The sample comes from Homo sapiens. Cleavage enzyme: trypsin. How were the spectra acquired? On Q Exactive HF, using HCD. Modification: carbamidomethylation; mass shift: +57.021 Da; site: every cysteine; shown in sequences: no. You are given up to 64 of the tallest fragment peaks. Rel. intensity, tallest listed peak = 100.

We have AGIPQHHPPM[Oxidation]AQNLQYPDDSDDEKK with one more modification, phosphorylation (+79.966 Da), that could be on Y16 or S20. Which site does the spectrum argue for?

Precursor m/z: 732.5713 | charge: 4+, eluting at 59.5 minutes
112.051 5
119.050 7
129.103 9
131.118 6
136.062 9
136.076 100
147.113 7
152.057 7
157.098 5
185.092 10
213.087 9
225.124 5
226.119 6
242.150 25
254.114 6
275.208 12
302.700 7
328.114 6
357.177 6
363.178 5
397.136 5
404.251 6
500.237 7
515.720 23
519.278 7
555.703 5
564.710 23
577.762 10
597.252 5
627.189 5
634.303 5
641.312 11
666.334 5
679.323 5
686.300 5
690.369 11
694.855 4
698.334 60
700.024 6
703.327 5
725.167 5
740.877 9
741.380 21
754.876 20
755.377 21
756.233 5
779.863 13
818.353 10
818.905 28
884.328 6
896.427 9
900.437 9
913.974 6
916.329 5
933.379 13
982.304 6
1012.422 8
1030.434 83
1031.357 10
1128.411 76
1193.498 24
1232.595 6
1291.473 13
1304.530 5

So it is S20: AGIPQHHPPM[Oxidation]AQNLQYPDDS[Phospho]DDEKK. Agreement with y9(2+) at 564.710, y8 at 1031.357 and y9 at 1128.411 is found for S20 but not for Y16.

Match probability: 0.99
Peak assignments: 129.103 [y1-H2O], 136.076 [imm. Y], 147.113 [y1], 185.092 [PD-CO internal], 213.087 [PD internal], 226.119 [PQ internal], 242.150 [b3], 275.208 [y2], 328.114 [PDD internal], 363.178 [PQH internal], 404.251 [y3], 500.237 [PQHH internal], 515.720 [y9-H3PO4(2+)], 519.278 [y4], 555.703 [y9-H2O(2+)], 564.710 [y9(2+)], 597.252 [y10-H3PO4(2+)], 634.303 [y5], 641.312 [b12(2+)], 698.334 [b13(2+)], 703.327 [y6-H3PO4], 725.167 [PDDS[Phospho]DD internal], 741.380 [b7], 754.876 [b14(2+)], 755.377 [b14(2+) isotope], 818.353 [y7-H3PO4], 818.905 [b15(2+)], 900.437 [b16(2+)], 916.329 [y7], 933.379 [y8-H3PO4], 1030.434 [y9-H3PO4], 1031.357 [y8], 1128.411 [y9], 1193.498 [y10-H3PO4], 1291.473 [y10]